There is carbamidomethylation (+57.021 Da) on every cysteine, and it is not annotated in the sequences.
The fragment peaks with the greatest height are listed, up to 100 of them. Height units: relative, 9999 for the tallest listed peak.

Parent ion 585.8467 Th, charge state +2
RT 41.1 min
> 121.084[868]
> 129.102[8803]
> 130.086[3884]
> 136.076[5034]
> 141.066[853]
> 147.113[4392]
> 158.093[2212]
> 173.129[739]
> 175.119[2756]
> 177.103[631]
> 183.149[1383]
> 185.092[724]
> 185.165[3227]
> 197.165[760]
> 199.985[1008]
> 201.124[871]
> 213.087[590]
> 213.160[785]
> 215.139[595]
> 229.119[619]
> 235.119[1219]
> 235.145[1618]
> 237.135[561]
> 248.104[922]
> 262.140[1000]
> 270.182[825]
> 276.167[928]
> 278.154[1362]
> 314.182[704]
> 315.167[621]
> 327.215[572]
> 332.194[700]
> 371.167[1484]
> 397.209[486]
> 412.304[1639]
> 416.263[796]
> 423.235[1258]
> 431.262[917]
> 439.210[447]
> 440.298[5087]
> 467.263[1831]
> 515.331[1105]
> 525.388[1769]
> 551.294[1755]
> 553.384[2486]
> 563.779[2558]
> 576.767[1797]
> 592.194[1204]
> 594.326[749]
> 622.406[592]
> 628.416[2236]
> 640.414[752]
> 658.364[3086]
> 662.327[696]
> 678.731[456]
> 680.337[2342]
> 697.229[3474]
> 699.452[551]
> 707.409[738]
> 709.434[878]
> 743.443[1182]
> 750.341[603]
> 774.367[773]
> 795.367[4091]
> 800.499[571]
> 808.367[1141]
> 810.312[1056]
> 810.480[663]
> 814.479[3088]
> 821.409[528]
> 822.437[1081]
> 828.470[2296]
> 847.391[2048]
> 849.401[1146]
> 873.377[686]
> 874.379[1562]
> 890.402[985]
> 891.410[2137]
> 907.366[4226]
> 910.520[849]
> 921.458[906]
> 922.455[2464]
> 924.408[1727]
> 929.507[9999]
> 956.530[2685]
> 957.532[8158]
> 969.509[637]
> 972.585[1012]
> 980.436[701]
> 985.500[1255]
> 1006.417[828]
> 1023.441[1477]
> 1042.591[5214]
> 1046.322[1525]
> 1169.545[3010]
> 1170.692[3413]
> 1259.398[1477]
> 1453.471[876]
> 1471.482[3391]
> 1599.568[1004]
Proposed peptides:
1) KLDADLVIAGR [0.99]
Formula: C51H91N15O16 | Cleavages seen: 8 of 10 | Precursor neutral mass: 1169.679 Da | Order taken from the database: I8-G10
Annotated peaks:
| m/z | ion |
|---|---|
| 175.119 | y1 |
| 416.263 | y4 |
| 515.331 | y5 |
| 628.416 | y6 |
| 743.443 | y7 |
| 814.479 | y8 |
| 929.507 | y9 |
| 1042.591 | y10 |
| 158.093 | y1-NH3 |
| 1170.692 | p |
Probable co-eluting peptide: RGIIISSTEDEQFTR (3+, m/z 584.64): y2 276.167, b3 327.215, y3 423.235, b4 440.298, y4 551.294, b5 553.384, b6 640.414, y5 680.337, y6 795.367, y7 924.408, b9 957.532

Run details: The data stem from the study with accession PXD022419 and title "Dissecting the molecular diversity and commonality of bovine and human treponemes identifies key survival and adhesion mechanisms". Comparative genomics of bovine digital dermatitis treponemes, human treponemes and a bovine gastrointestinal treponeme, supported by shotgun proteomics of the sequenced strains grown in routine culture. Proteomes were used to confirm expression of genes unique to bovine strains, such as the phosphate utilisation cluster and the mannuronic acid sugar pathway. Recorded for this sample: organism: Treponema phagedenis; material: cell pellet. The digest was prepared with trypsin. What were the spectra measured on? Q Exactive.